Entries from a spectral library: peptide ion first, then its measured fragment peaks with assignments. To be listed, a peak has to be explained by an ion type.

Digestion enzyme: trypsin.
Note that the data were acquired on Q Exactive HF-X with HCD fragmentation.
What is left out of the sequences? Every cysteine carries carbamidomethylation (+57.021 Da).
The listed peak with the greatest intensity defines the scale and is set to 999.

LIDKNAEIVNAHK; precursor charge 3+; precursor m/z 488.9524
mz[102.0567]=40 <immonium E>
mz[110.0731]=83 <immonium H>
mz[129.1042]=999 <y1-H2O>
mz[130.0885]=61 <y1-NH3>
mz[147.1149]=109 <y1>
mz[199.1833]=310 <a2>
mz[227.1786]=56 <b2>
mz[266.1657]=43 <y2-H2O>
mz[284.1761]=78 <y2>
mz[355.2136]=63 <y3>
mz[469.2589]=138 <y4>
mz[562.3226]=38 <y10 2+>
mz[568.3295]=174 <y5>
mz[611.3274]=40 <y11-NH3 2+>
mz[619.8368]=122 <y11 2+>
mz[676.3813]=70 <y12 2+>
mz[681.4150]=109 <y6>
mz[784.4304]=87 <b7>
mz[810.4568]=47 <y7>
mz[881.4974]=56 <y8>
mz[995.5416]=72 <y9>
Conf.: 99%

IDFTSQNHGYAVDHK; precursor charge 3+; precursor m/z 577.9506
mz[110.0732]=279 <immonium H>
mz[120.0828]=327 <immonium F>
mz[129.1043]=999 <y1-H2O>
mz[130.0886]=140 <y1-NH3>
mz[136.0776]=99 <immonium Y>
mz[147.1150]=213 <y1>
mz[201.1263]=333 <a2>
mz[229.1216]=305 <b2>
mz[266.1661]=102 <y2-H2O>
mz[284.1759]=323 <y2>
mz[628.3035]=133 <y11 2+>
mz[669.8253]=76 <y12-H2O 2+>
mz[678.8279]=166 <y12 2+>
mz[743.3610]=85 <y13-H2O 2+>
mz[752.3600]=169 <y13 2+>
mz[789.4019]=97 <y7>
mz[800.8687]=107 <y14-H2O 2+>
mz[809.8759]=181 <y14 2+>
mz[926.4651]=85 <y8>
Conf.: 99%

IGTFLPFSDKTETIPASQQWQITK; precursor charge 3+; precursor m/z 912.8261
mz[120.0827]=105 <immonium F>
mz[129.1042]=95 <y1-H2O>
mz[141.1041]=64 <int(PA-CO)>
mz[147.1151]=145 <y1>
mz[169.0996]=77 <int(PA)>
mz[248.1640]=112 <y2>
mz[254.1532]=74 <b3-H2O>
mz[272.1641]=88 <b3>
mz[288.1382]=152 <int(GTF-H2O)>
mz[306.1493]=137 <int(GTF)>
mz[361.2488]=67 <y3>
mz[384.1949]=56 <int(PASQ)>
mz[391.2399]=133 <a4>
mz[401.2246]=165 <b4-H2O>
mz[419.2347]=372 <b4>
mz[489.3058]=71 <y4>
mz[504.3249]=159 <a5>
mz[514.3084]=156 <b5-H2O>
mz[532.3204]=148 <b5>
mz[575.2878]=84 <int(PFSDK)>
mz[593.8227]=625 <y10 2+>
mz[675.3923]=105 <y5>
mz[710.3696]=56 <b13-H2O 2+>
mz[803.4536]=76 <y6>
mz[1018.5466]=159 <y8>
mz[1089.5878]=99 <y9>
mz[1094.5686]=61 <y19-NH3 2+>
mz[1103.0803]=379 <y19 2+>
mz[1186.6371]=999 <y10>
mz[1437.7396]=69 <b13>
mz[1550.8264]=71 <b14>
Conf.: 99%

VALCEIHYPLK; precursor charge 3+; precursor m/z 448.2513
mz[110.0731]=369 <immonium H>
mz[129.1041]=608 <y1-H2O>
mz[130.0883]=429 <y1-NH3>
mz[133.0450]=291 <immonium C(cam)>
mz[143.1201]=999 <a2>
mz[147.1149]=792 <y1>
mz[171.1152]=575 <b2>
mz[260.2005]=389 <y2>
mz[357.2543]=738 <y3>
mz[403.1702]=235 <int(LCE)>
mz[520.3209]=456 <y4>
mz[530.2754]=765 <y8 2+>
mz[586.8184]=438 <y9 2+>
mz[657.3821]=318 <y5>
mz[770.4663]=227 <y6>
mz[899.5112]=416 <y7>
mz[1059.5409]=407 <y8>
Conf.: 99%

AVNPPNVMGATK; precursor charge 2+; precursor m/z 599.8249
mz[129.1042]=456 <y1-H2O>
mz[130.0882]=104 <y1-NH3>
mz[143.1200]=594 <a2>
mz[147.1149]=222 <y1>
mz[171.1153]=457 <b2>
mz[184.1106]=159 <int(NP-CO)>
mz[212.1059]=145 <int(NP)>
mz[214.1221]=82 <int(VN)>
mz[248.1641]=157 <y2>
mz[285.1599]=230 <b3>
mz[358.2134]=84 <y4-H2O>
mz[376.2235]=75 <y4>
mz[409.2213]=225 <y8 2+>
mz[457.7482]=999 <y9 2+>
mz[507.2670]=121 <y5>
mz[514.7715]=60 <y10 2+>
mz[720.3817]=102 <y7>
mz[817.4359]=562 <y8>
mz[896.4706]=65 <y9-H2O>
mz[914.4886]=825 <y9>
mz[1028.5327]=145 <y10>
Conf.: 99%